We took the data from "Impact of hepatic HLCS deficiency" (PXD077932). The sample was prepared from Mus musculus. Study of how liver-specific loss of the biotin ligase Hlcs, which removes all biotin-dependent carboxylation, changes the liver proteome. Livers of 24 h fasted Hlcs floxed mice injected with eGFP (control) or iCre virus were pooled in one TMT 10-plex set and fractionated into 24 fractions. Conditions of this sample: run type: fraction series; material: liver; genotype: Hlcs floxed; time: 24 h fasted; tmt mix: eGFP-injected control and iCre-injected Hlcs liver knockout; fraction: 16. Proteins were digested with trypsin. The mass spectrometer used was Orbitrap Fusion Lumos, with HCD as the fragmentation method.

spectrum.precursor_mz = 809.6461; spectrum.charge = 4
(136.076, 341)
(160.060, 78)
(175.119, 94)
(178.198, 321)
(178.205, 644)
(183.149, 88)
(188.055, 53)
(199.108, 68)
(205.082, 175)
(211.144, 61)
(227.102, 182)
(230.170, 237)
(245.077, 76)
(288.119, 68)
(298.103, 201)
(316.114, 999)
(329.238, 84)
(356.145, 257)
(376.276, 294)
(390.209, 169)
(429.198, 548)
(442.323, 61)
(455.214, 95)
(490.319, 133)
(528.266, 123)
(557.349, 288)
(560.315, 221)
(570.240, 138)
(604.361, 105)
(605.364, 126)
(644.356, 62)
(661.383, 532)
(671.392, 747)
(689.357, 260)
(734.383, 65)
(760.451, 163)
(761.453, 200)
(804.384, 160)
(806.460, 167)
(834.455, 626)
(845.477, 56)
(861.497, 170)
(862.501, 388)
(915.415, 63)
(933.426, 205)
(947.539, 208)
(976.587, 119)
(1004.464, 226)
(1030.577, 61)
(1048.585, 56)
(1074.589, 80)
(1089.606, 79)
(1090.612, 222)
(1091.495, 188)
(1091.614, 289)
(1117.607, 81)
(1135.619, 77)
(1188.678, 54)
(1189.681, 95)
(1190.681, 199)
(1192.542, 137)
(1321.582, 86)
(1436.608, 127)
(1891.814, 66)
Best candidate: [TMT6plex]-VLDNYLTSPLPEEVDETSAEDEGISQR
ID confidence: 0.99
Also possible: -
Formula: C135[13C]4H220N33[15N]O54; Calculated mass: 3234.5619 Da; Explained intensity: 53%; Bonds covered: 19 of 26; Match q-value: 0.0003; Organism: Mus musculus; Precursor neutral mass: 3234.555 Da; Residues the ladder does not order: P9-V14, G23-I24, S25-Q26
Assigned peaks: {"136.076": "Y immonium", "175.119": "y_1", "230.170": "whole tag", "288.119": "int SAE", "298.103": "int AED-H2O", "316.114": "int AED", "329.238": "b_1", "356.145": "int PEE", "390.209": "y_3", "442.323": "b_2", "455.214": "int PEEV", "557.349": "b_3", "560.315": "y_5", "570.240": "int PEEVD", "671.392": "b_4", "689.357": "y_6", "804.384": "y_7", "806.460": "a_5", "834.455": "b_5", "915.415": "y_8-H2O", "933.426": "y_8", "947.539": "b_6", "1004.464": "y_9", "1030.577": "b_7-H2O", "1048.585": "b_7", "1091.495": "y_10", "1117.607": "b_8-H2O", "1135.619": "b_8", "1192.542": "y_11", "1321.582": "y_12", "1436.608": "y_13"}